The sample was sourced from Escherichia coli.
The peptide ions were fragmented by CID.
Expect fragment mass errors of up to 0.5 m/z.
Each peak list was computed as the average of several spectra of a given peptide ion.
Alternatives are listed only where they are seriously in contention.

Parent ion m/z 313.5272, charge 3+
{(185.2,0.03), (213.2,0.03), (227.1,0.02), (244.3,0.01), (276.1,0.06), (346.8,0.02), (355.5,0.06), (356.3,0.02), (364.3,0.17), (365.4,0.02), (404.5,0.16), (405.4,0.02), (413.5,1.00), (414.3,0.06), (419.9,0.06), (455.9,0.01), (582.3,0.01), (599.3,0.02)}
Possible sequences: {"LPENLKPK": "99%"}
Monoisotopic mass: 937.5597 Da; Cleavages seen: 3 of 7; Taxon: Escherichia coli; Order not fixed by the main ion series: N4-K8
Marked peaks: y5 = 599.3; y6(2+) = 364.3; y7(2+) = 413.5; y7-H2O(2+) = 404.5